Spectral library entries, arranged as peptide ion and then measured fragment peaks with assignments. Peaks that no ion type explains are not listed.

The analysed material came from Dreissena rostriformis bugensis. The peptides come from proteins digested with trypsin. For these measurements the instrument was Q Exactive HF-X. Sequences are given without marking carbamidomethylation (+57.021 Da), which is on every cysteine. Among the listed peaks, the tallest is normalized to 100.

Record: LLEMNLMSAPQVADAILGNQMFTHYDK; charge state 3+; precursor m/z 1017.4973
  120.081 <12> = imm F
  129.102 <11> = y1-H2O
  136.075 <13> = imm Y
  199.180 <76> = a2
  227.175 <83> = b2
  285.156 <56> = int(LGN)
  325.188 <42> = int(PQV)
  356.218 <44> = b3
  357.122 <21> = int(EMN-H2O)
  359.175 <26> = int(MNL)
  371.191 <15> = int(ADAI)
  375.132 <16> = int(EMN)
  396.225 <26> = int(APQV)
  414.198 <100> = int(QVAD)
  511.251 <43> = int(PQVAD)
  562.262 <33> = y4
  582.291 <25> = int(PQVADA)
  601.303 <22> = b5
  663.310 <28> = y5
  714.380 <16> = b6
  810.377 <26> = y6
  941.419 <17> = y7
  1024.499 <54> = y18²⁺
  1060.020 <13> = y19²⁺
  1060.520 <22> = y19²⁺+i
  1183.514 <19> = y9
  1223.517 <11> = y10-NH3
  1240.543 <80> = y10
  1353.628 <61> = y11
  1466.719 <19> = y12
  1537.751 <21> = y13
  1652.767 <18> = y14
Estimated confidence: almost certain